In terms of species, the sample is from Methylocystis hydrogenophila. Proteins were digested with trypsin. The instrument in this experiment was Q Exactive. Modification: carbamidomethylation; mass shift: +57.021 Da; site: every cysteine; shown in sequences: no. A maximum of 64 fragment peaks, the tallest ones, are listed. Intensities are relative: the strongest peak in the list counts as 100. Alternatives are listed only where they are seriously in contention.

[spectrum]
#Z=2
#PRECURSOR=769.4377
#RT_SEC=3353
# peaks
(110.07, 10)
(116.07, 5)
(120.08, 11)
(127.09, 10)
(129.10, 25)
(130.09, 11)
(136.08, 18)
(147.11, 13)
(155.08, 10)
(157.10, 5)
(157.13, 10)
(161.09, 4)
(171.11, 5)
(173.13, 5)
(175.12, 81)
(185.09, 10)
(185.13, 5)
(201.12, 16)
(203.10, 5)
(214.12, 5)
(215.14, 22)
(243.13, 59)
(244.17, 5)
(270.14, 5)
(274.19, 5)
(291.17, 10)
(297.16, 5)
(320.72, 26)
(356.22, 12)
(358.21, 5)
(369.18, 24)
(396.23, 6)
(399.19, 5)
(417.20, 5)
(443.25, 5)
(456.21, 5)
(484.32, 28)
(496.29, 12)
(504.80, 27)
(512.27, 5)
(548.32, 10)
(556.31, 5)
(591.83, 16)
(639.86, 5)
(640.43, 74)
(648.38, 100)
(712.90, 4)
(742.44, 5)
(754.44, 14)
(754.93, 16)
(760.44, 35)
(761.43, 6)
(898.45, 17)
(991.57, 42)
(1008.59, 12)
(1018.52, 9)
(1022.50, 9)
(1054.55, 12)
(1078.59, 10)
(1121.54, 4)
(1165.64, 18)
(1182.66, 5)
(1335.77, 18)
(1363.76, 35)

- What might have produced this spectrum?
  LEISSPGVDRPLVR
Probability: 85%
Alternatives: LELSSPGVDRPLVR, probability 10%
Leucine and isoleucine cannot be told apart here.

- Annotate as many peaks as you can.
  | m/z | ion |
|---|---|
| 175.12 | y_1 |
| 274.19 | y_2 |
| 484.32 | y_4 |
| 640.43 | y_5 |
| 504.80 | y_9 2+ |
| 548.32 | y_10 2+ |
| 1182.66 | y_11 |
| 591.83 | y_11 2+ |
| 648.38 | y_12 2+ |
| 712.90 | y_13 2+ |
| 243.13 | b_2 |
| 356.22 | b_3 |
| 443.25 | b_4 |
| 898.45 | b_9 |
| 1054.55 | b_10 |
| 1363.76 | b_13 |
| 991.57 | y_9-NH3 |
| 496.29 | y_9-NH3 2+ |
| 1078.59 | y_10-NH3 |
| 1165.64 | y_11-NH3 |
| 639.86 | y_12-NH3 2+ |
| 512.27 | b_5-H2O |
| 215.14 | a_2 |
| 760.44 | precursor-H2O 2+ |
| 127.09 | internal PG-CO |
| 129.10 | internal GV-CO |
| 155.08 | internal PG |
| 157.10 | internal GV |
| 173.13 | internal IS-CO |
| 185.09 | internal SP |
| 201.12 | internal IS |
| 369.18 | internal PGVD |
| 417.20 | internal EISS |

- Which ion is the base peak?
  mz=648.38; ion=y_12 2+; description=the last 12 residues (ISSPGVDRPLVR), charge 2+

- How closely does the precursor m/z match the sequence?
  Calc. m/z 769.4385, error -1.0 ppm.

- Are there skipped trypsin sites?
  No missed cleavages.

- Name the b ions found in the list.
  b2, b3, b4, b9, b10 and b13.